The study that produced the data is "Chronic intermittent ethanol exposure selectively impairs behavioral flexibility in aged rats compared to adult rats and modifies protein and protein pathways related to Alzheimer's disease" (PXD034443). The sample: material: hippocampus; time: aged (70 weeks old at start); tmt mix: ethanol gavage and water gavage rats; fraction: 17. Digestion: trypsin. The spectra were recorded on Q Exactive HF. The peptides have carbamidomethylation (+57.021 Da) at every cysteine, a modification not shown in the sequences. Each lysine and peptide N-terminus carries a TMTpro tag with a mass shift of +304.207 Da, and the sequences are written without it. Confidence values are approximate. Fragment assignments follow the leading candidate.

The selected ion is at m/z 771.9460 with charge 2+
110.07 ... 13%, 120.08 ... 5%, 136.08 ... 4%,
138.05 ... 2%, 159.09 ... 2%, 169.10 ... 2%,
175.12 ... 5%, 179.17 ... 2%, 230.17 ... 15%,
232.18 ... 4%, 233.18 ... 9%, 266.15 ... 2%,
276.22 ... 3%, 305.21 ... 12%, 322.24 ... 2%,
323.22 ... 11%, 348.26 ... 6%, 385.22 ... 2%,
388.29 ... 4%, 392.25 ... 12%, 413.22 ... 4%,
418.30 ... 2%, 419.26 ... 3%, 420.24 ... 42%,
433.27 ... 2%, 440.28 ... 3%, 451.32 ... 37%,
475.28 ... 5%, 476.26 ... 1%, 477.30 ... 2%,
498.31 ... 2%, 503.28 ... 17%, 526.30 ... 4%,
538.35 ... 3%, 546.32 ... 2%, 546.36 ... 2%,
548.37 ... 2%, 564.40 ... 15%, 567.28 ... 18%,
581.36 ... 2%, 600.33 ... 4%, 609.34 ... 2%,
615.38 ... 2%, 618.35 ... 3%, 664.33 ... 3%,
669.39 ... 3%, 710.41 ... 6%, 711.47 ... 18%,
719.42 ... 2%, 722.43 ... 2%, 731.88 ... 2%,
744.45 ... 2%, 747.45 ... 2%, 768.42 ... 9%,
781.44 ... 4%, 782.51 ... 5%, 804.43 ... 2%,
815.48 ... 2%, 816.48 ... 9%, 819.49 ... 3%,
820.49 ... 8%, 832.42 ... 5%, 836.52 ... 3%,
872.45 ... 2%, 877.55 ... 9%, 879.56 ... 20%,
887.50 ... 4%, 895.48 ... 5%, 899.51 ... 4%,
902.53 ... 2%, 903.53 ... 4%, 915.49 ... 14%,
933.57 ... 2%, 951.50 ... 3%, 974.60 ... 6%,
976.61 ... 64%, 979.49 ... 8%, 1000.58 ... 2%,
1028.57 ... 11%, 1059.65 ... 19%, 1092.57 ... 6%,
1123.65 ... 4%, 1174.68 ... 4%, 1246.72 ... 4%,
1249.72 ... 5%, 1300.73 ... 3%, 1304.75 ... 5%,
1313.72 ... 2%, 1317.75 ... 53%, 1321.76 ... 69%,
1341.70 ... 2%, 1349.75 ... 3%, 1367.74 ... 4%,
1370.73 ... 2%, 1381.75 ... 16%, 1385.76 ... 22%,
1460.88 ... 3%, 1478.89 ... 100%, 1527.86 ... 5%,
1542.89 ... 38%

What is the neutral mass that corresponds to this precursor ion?
(m/z − 1.00728) × 2 = 1541.877 Da.

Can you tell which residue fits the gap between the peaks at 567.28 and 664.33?
Between the peaks lies a gap of 97.05, matching proline (P), for which the residue mass is 97.05.

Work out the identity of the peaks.
- 451.32: y1 +K
- 564.40: y2 +I
- 711.47: y3 +F
- 782.51: y4 +A
- 879.56: y5 +P
- 440.28: y5++
- 976.61: y6 +P
- 1123.65: y7 +M(ox)
- 420.24: b1 +D
- 567.28: b2 +M(ox)
- 664.33: b3 +P
- 832.42: b5 +PA
- 979.49: b6 +F
- 1092.57: b7 +I
- 1059.65: y7-CH4SO
- 503.28: b2-CH4SO
- 600.33: b3-CH4SO
- 768.42: b5-CH4SO
- 915.49: b6-CH4SO
- 1028.57: b7-CH4SO
- 392.25: a1
- 804.43: a5
- 951.50: a6
- 1542.89: p
- 266.15: internal PPA
- 413.22: internal PPAF
- 526.30: internal PPAFI
- 120.08: F immonium
- 305.21: intact tag

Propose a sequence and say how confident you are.
#1 DM(ox)PPAFIK [99%]

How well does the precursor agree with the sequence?
By calculation the m/z is 771.9459, which means an error of +0.1 ppm.

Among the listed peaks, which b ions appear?
b1, b2, b3, b5, b6 and b7.

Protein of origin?
Vinculin (Vcl, P85972), residues 73 to 80.

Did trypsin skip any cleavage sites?
No missed cleavages.